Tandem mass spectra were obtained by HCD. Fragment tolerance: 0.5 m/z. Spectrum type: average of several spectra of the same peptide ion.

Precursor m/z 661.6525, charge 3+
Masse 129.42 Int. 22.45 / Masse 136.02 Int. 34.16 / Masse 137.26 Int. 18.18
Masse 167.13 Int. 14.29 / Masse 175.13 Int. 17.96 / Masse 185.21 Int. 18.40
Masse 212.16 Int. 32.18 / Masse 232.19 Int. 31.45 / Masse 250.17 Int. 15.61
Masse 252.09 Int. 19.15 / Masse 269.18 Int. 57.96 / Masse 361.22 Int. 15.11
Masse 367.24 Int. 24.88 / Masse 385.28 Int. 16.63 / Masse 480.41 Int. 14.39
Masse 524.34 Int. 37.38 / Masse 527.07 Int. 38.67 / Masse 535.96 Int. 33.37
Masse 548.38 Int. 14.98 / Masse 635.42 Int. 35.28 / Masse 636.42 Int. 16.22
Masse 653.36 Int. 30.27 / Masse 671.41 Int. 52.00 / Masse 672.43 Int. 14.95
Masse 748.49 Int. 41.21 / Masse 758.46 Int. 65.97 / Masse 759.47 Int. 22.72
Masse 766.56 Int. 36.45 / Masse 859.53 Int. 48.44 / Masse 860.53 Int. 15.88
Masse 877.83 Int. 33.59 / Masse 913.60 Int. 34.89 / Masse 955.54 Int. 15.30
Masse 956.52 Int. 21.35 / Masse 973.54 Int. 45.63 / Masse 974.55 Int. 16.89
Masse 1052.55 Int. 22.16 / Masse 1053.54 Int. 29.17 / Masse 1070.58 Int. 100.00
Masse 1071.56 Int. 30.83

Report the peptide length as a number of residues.
A total of 17 residues.

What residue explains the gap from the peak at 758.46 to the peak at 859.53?
The peaks are 101.07 apart, matching threonine (T) with residue mass 101.05.

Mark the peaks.
y9 (1070.58); y6 (758.46); b2 (269.18); y5 (671.41); y7 (859.53); y8 (973.54); b7-H2O (748.49); y4 (524.34); b6-H2O (635.42); b8 (913.60); immonium Y (136.02); y9++ (535.96); y2 (232.19); y9 13C (1071.56); b6 (653.36); y9-NH3 (1053.54); y6 13C (759.47); y9-H2O (1052.55); y8-NH3 (956.52); y1 (175.13); y8 13C (974.55); b6-H2O 13C (636.42); y7 13C (860.53); y8-H2O (955.54); y3 (361.22); b5-H2O (548.38); y5 13C (672.43)

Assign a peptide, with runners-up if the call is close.
MHPSISIFPNTSFYEGR - very high

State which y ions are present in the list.
y1, y2, y3, y4, y5, y6, y7, y8 and y9.